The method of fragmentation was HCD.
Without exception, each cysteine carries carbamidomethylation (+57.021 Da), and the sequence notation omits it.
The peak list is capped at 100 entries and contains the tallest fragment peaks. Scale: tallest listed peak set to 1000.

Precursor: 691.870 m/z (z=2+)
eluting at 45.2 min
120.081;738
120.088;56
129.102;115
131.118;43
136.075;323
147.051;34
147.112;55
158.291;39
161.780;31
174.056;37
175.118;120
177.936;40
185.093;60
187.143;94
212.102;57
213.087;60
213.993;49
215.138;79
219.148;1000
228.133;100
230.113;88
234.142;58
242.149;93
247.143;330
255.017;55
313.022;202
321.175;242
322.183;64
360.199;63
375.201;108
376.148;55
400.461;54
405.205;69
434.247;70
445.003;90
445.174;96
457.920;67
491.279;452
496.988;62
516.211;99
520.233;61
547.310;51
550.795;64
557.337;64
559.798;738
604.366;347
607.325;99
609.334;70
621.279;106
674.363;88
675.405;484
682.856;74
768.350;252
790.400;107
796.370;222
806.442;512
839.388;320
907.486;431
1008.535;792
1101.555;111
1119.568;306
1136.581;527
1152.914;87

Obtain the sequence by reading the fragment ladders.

The precursor at m/z 691.870 with charge 2+ has a neutral mass of 1381.725 Da.

y series, read from the C-terminus, beginning at water plus a proton (19.018):
y1 147.112: +128.094 = K
y2 234.142: +87.030 = S
y3 321.175: +87.033 = S
y5 491.279: +170.104 = a mass that would fit A + V, or G + L/I
y6 604.366: +113.087 = L/I
y7 675.405: +71.039 = A
y8 806.442: +131.037 = M
y9 907.486: +101.044 = T
y10 1008.535: +101.049 = T
y11 1136.581: +128.046 = Q
The gap from the last y ion to the whole peptide (MH+) is 246.15, which corresponds to a mass that would fit F + V

The b series goes from the N-terminus, and its starting value is a proton (1.007):
b2 247.143: +246.136 = a mass that would fit F + V
b3 375.201: +128.058 = Q

These steps get as far as (246.136 Da)QTTMAL(170.104 Da)SSK, leaving the gaps open. Leu and Ile weigh the same, so both are written L.

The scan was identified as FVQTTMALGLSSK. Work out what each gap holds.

The gap of 246.136 is FV, calculated 246.137.
The gap of 170.104 is GL, calculated 170.106.
Whole peptide: calculated 1381.728 Da, measured 1381.725.

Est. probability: 99%
Identified fragments:
* 120.081 = imm(F)
* 129.102 = y1-H2O
* 147.112 = y1
* 212.102 = QT-H2O internal
* 219.148 = a2
* 228.133 = VQ internal
* 230.113 = QT internal
* 234.142 = y2
* 242.149 = ALG internal
* 247.143 = b2
* 321.175 = y3
* 375.201 = b3
* 491.279 = y5
* 559.798 = y11-H2O++
* 604.366 = y6
* 609.334 = y12-H2O++
* 675.405 = y7
* 682.856 = p-H2O++
* 806.442 = y8
* 907.486 = y9
* 1008.535 = y10
* 1119.568 = y11-NH3
* 1136.581 = y11